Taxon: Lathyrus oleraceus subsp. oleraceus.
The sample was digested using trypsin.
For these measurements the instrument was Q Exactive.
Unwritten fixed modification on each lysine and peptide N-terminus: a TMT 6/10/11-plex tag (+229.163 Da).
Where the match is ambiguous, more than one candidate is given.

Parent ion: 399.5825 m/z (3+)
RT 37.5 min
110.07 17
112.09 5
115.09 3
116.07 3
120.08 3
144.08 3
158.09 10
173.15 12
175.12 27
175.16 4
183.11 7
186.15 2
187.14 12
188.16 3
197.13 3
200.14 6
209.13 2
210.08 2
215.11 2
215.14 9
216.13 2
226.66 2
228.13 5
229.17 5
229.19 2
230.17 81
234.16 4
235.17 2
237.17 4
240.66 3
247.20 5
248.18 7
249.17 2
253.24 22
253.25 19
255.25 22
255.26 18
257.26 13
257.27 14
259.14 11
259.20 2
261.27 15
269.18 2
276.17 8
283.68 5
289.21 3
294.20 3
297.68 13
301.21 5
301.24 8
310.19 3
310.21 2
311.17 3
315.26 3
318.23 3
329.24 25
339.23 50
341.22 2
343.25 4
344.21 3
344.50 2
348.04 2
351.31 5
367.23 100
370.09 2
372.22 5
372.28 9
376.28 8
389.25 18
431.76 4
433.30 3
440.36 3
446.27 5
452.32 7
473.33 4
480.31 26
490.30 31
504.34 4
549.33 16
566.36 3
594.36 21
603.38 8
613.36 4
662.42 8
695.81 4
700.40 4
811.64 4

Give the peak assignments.
175.12 = y1 | 276.17 = y2 | 389.25 = y3 | 490.30 = y4 | 603.38 = y5 | 367.23 = b1 | 480.31 = b2 | 240.66 = b2++ | 594.36 = b3 | 297.68 = b3++ | 158.09 = y1-NH3 | 259.14 = y2-NH3 | 372.22 = y3-NH3 | 700.40 = y6-NH3 | 339.23 = a1 | 452.32 = a2 | 566.36 = a3 | 187.14 = int IT-CO | 197.13 = int IT-H2O | 200.14 = int LN-CO | 215.14 = int IT | 228.13 = int LN | 341.22 = int LNI | 110.07 = Imm-H | 112.09 = Imm-R-NH3 | 230.17 = intact tag

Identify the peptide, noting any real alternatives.
HLNITLTR (very high)

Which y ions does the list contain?
y1, y2, y3, y4 and y5.

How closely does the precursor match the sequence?
Calculated m/z 399.5819 implies an error of +1.4 ppm.

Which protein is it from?
Heat shock 70 kDa protein, mitochondrial (HSP1, P37900, Pisum sativum), residues 339 to 346 (shared; other genes: 2).

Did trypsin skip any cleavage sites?
Zero.